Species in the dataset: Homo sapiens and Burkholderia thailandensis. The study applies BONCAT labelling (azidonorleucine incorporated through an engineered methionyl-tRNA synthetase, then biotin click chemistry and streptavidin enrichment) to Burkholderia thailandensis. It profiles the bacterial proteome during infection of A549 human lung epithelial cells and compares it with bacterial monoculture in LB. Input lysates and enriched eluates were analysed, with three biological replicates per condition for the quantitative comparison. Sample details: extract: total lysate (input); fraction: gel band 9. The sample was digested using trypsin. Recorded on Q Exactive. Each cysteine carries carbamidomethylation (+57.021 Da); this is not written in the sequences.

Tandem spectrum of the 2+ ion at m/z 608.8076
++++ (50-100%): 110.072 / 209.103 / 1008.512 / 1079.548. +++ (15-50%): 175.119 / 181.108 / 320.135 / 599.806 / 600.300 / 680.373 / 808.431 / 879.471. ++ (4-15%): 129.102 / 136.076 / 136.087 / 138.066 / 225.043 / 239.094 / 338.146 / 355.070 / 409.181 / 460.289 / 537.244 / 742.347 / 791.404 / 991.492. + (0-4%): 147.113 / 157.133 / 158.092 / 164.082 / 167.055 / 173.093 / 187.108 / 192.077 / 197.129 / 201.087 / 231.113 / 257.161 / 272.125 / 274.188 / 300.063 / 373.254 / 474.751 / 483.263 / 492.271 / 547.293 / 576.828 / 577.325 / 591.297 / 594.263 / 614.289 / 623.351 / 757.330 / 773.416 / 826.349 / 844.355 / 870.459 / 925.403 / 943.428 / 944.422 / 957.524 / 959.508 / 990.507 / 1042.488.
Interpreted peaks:
110.072 → Imm-H
136.076 → Imm-Y
158.092 → y_1-NH3
173.093 → int AE-CO
175.119 → y_1
181.108 → a_2
187.108 → int SV
201.087 → int AE
209.103 → b_2
257.161 → y_2-NH3
272.125 → int AEA
274.188 → y_2
320.135 → b_3-H2O
338.146 → b_3
373.254 → y_3
409.181 → b_4
460.289 → y_4
537.244 → b_5
594.263 → b_6
599.806 → parent-H2O(2+)
600.300 → parent-NH3(2+)
623.351 → y_5
680.373 → y_6
757.330 → b_7
791.404 → y_7-NH3
808.431 → y_7
826.349 → b_8-H2O
844.355 → b_8
879.471 → y_8
943.428 → b_9
990.507 → y_9-H2O
991.492 → y_9-NH3
1008.512 → y_9
1042.488 → b_10
1079.548 → y_10
Top candidate: HAEAQGYSVVR
Est. probability: 99%
Molecular formula: C52H81N17O17; Calculated mass: 1215.5996 Da; Error: +0.8 ppm; Share of listed intensity explained: 86%; Bond coverage: 10 of 10; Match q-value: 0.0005; Protein match: Methionine aminopeptidase (map-2, Q2SWZ9); Protein positions: 171-181; Taxon: Burkholderia thailandensis